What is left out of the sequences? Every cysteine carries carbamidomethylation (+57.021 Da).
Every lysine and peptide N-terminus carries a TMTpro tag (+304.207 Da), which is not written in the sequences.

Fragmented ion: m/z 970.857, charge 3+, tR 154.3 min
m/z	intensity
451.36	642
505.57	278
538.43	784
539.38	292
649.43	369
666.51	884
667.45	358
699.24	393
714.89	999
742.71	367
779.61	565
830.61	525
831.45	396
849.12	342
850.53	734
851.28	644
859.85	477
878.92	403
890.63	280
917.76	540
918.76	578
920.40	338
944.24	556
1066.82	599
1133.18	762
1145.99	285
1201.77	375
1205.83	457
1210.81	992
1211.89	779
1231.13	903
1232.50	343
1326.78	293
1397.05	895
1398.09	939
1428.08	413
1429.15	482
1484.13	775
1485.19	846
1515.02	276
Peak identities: 451.36 is y1; 505.57 is b2; 538.43 is y2; 539.38 is y2 13C; 666.51 is y3; 667.45 is y3 13C; 699.24 is b10++; 742.71 is b11++; 779.61 is y4; 830.61 is b5; 850.53 is y5; 917.76 is b6; 1066.82 is b17++; 1201.77 is y8; 1210.81 is b9; 1211.89 is b9 13C; 1397.05 is b10; 1398.09 is b10 13C; 1515.02 is y11
Best hit: VTPIDSPPVWSPEGYMALQSK - 99%
Calculated mass: 2909.5494 Da
Share of listed intensity explained: 51%
Bond coverage: 12 of 20
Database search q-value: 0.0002
Protein: Protein PRRC2B (PRRC2B, Q5JSZ5)
Residues: 735-755
Observed mass: 2909.549 Da

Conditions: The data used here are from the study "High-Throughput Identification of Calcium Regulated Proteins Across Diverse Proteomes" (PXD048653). The analysed material came from Homo sapiens. Proteome integral solubility alteration (PISA) thermal stability assays were used to find proteins whose thermostability changes with calcium, across human cell lysate, yeast lysate and mouse mitochondria. In these runs, HEK293T lysates treated with EGTA, calcium, magnesium or calcium plus magnesium were heated over a 42-62 °C gradient, and the soluble fractions were TMTpro-multiplexed and fractionated. Experimental condition: strain: HEK293T; material: cell lysate, soluble fraction after heating; treatment: thermal gradient 42-62 °C (PISA). Peptides were produced with trypsin as the protease. These are CID spectra acquired on Orbitrap Eclipse. Fragment m/z values are accurate only to about 0.5.